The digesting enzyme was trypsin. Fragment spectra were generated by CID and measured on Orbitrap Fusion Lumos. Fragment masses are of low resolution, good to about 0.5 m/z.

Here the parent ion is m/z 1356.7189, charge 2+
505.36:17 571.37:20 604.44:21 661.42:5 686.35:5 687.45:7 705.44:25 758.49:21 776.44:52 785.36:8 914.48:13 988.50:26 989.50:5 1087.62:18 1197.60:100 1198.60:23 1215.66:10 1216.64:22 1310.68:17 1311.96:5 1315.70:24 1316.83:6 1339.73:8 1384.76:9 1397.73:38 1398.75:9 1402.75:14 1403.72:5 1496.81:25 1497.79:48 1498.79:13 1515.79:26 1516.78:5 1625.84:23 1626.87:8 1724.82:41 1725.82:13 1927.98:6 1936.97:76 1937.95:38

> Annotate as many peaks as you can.
ion	m/z
y5	571.37
y6	686.35
y7	785.36
y8	914.48
y11	1197.60
y12	1310.68
y13	1397.73
y14	1496.81
y15	1625.84
y16	1724.82
y18	1936.97
b2	505.36
b3	604.44
b4	705.44
b5	776.44
b7	988.50
b8	1087.62
b9	1216.64
b10	1315.70
b11	1402.75
b12	1515.79
b16	1927.98
b4-18	687.45
b5-18	758.49
b11-18	1384.76
b12-18	1497.79
b7 isotope	989.50
b10 isotope	1316.83
y13 isotope	1398.75
b11 isotope	1403.72
b12-18 isotope	1498.79
b12 isotope	1516.78
y15 isotope	1626.87
y16 isotope	1725.82
y18 isotope	1937.95

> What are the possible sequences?
  (tmtpro)-AEVTAPDVEVSLPSVEVDVEAPR | firm, 99%

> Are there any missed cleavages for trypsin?
It has none.

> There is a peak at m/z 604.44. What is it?
The peak at m/z 604.44 comes from b3, that is, the first 3 residues (AEV), charge 1+.

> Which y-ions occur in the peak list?
y5, y6, y7, y8, y11, y12, y13, y14, y15, y16 and y18.